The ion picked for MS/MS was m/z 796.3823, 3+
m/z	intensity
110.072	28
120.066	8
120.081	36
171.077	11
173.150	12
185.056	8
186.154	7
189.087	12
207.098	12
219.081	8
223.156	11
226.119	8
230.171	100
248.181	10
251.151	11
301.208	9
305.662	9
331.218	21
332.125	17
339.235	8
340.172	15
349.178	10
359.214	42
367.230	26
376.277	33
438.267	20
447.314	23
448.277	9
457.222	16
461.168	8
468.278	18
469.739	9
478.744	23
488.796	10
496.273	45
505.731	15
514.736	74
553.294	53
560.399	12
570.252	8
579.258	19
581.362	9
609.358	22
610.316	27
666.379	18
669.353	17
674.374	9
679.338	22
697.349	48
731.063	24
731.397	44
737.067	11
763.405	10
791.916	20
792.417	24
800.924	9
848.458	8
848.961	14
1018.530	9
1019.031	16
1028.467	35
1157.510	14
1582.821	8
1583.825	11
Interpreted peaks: 230.171 (tag ion), 496.273 (b2), 359.214 (b1), 376.277 (y1), 110.072 (imm H), 447.314 (y2), 609.358 (b3), 331.218 (a1), 468.278 (a2), 666.379 (b4), 560.399 (y3), 488.796 (y6++), 581.362 (a3)
Peptide: (+229.16)-EHLGPGS(+79.97)S(+79.97)QEMERLAK(+229.16)
Assignment confidence: secure, 99%
Formula: C89[13C]8H163N25[15N]2O36P2S | Calculated monoisotopic mass: 2386.1159 Da | Mass error: +3.8 ppm | Explained intensity: 30% | Protein: Secretogranin-2 (Scg2, Q03517) | Position in protein: 549-564 | Observed mass: 2386.125 Da

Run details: Taxon: Mus musculus. Sample conditions: strain: C57BL/6J; material: pancreatic islets.